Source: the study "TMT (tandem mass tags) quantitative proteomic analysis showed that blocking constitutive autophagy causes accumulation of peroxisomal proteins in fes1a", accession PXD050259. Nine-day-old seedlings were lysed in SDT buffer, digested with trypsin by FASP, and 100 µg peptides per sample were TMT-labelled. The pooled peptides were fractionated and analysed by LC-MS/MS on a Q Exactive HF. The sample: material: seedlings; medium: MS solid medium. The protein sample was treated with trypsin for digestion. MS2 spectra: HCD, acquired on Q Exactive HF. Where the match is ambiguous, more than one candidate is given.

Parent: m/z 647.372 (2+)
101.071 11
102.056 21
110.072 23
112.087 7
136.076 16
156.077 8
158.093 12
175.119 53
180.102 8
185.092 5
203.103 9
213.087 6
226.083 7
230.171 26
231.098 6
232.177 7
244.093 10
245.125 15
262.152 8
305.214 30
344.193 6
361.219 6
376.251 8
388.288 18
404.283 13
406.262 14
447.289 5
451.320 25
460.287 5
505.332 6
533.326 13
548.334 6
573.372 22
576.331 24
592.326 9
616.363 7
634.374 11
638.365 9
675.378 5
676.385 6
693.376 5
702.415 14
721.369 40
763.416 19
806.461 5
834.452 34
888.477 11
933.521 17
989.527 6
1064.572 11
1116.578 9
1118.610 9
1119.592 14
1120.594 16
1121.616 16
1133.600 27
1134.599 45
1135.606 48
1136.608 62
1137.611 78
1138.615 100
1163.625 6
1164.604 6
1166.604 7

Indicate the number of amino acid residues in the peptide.
Residues: 9.

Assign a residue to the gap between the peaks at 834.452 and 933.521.
The gap equals 99.069 and corresponds to valine (V), which has a residue mass of 99.068.

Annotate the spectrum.
175.119: y1 +R
262.152: y2 +S
361.219: y3 +V
460.287: y4 +V
573.372: y5 +I
702.415: y6 +E
888.477: y8 +GE
406.262: b1 +[+304.2071]-T
592.326: b3 +GE
721.369: b4 +E
834.452: b5 +I
933.521: b6 +V
158.093: y1-NH3
245.125: y2-NH3
344.193: y3-NH3
693.376: a4
806.461: a5
638.365: p-H2O++
102.056: Imm-E
112.087: Imm-R-NH3
305.214: tag ion

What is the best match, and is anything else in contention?
[+304.2071]-TGEEIVVSR
Conf.: firm, 99%

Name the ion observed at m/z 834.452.
m/z 834.452 is labelled b5, which refers to the first 5 residues (TGEEI), charge 1+.

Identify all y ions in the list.
y1, y2, y3, y4, y5, y6 and y8.

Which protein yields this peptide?
Serine/threonine-protein phosphatase (AT9943_LOCUS11533, A0A7G2EP35), residues 585 to 593 (other genes whose proteins hold it: 2).